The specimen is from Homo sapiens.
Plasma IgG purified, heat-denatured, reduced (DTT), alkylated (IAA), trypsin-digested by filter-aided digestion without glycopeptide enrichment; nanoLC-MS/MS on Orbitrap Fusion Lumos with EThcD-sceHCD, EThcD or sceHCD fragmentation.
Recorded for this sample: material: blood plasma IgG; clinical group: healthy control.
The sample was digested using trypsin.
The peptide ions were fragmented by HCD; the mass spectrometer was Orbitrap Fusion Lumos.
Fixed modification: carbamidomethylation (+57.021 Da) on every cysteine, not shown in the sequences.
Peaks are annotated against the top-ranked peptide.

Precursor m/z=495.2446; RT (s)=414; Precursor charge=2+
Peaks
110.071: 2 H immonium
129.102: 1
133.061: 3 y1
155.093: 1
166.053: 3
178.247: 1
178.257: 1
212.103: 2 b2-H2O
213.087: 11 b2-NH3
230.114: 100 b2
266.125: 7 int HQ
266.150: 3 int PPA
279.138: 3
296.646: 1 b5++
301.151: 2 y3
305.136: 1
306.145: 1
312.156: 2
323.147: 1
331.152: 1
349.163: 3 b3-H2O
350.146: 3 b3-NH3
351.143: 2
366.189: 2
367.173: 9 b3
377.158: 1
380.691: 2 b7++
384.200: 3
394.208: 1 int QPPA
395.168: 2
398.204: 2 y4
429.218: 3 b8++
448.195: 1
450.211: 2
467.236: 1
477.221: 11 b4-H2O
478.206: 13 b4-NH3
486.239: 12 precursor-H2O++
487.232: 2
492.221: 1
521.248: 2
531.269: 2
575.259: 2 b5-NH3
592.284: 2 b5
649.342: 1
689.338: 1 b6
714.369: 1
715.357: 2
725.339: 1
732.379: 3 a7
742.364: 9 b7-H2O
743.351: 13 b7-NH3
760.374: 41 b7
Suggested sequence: QTHQPPAPN, very strong, 99%
Mods: none | Chemical formula: C42H64N14O14 | Monoisotopic mass: 988.4726 Da | Error: +2.0 ppm | Share of listed intensity explained: 86% | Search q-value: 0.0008 | From protein: Complement C1q subcomponent subunit C (C1QC, P02747) | Protein positions: 127-135 | Precursor neutral mass: 988.475 Da | Cleavage: one end was not made by the enzyme